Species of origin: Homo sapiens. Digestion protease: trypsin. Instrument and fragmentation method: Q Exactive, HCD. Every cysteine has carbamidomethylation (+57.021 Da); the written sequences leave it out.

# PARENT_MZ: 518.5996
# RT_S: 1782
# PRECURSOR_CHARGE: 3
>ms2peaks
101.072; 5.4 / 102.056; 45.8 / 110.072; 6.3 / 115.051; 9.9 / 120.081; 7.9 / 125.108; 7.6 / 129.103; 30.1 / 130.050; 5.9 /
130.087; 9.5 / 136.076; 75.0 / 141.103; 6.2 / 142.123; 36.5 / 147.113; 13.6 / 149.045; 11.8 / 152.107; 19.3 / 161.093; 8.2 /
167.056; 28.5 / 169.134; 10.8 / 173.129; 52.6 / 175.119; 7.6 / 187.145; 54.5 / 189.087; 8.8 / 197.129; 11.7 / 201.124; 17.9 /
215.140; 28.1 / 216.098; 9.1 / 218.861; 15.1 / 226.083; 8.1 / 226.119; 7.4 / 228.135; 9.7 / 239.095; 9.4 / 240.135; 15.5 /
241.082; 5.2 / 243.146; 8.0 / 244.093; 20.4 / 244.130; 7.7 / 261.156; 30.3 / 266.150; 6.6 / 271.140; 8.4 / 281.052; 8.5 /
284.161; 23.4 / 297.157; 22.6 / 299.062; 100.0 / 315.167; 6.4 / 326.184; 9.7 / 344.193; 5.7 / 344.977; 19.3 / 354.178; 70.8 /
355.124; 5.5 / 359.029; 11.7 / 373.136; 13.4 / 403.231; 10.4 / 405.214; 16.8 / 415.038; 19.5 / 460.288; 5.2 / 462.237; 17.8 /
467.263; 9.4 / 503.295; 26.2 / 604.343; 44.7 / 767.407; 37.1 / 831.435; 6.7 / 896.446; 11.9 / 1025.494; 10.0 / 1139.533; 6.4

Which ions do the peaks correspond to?
mz,ion
147.113,y1 +K
261.156,y2 +N
503.295,y3 +K(gg)
604.343,y4 +T
767.407,y5 +Y
896.446,y6 +E
1025.494,y7 +E
1139.533,y8 +N
215.140,b2 +LT
129.103,y1-18
130.087,y1-17
243.146,y2-18
244.130,y2-17
197.129,b2-18
284.161,b3-18
187.145,a2
297.157,internal SLN-18
315.167,internal SLN
355.124,internal NEE-18
373.136,internal NEE
102.056,immonium E
136.076,immonium Y

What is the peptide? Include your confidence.
LTSLNEEYTK(gg)NK
Posterior probability: 0.99
Also possible: none

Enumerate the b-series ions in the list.
b2.